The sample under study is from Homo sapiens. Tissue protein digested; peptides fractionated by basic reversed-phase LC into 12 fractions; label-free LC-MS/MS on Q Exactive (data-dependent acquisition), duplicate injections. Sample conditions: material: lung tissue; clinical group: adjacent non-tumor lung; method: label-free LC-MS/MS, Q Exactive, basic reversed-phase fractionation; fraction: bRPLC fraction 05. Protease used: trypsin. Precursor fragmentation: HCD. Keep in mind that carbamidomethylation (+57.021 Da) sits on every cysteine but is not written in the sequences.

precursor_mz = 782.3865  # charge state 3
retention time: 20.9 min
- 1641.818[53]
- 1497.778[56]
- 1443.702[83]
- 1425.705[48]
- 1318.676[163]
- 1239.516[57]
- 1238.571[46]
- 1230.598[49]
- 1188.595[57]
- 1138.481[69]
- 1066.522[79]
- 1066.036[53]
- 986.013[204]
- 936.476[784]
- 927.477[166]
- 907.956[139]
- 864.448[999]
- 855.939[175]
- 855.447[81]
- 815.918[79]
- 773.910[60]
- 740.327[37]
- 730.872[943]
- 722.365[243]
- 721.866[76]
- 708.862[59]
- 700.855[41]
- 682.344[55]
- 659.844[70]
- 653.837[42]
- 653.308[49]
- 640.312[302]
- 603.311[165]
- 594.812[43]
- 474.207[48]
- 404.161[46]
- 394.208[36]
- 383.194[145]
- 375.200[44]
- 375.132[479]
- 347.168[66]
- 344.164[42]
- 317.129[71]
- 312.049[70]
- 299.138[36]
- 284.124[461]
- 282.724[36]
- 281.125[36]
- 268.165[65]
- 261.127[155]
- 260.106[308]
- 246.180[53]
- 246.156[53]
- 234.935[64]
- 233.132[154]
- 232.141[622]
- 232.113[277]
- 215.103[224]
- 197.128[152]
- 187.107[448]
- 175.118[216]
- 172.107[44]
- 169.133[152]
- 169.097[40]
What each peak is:
175.118 y1 +R
232.141 y2 +G
347.168 y3 +D
603.311 y12 2+
653.837 y13 2+ +T
682.344 y14 2+ +G
730.872 y15 2+ +P
815.918 y17 2+ +GI
864.448 y18 2+ +P
907.956 y19 2+ +S
936.476 y20 2+ +G
986.013 y21 2+ +V
1066.036 y22 2+ +C
215.103 b2 +DV
375.132 b3 +C
474.207 b4 +V
640.312 y6-NH3
1188.595 y12-NH3
1443.702 y15-NH3
721.866 y15-H2O 2+
722.365 y15-NH3 2+
855.447 y18-H2O 2+
855.939 y18-NH3 2+
927.477 y20-H2O 2+
187.107 a2
232.113 VC-CO internal
260.106 VC internal
268.165 PGI internal
299.138 GSPG internal
317.129 CVG internal
404.161 CVGS internal
Peptide: DVCVGSPGIPGTPGSHGLPGRDGR 99%
PTMs: only the fixed ones
Elemental formula: C97H157N33O33S
Calculated mass: 2344.1342 Da
Precursor error: +1.5 ppm
Explained intensity: 74%
Cleavages seen: 13 of 23
Observed mass: 2344.138 Da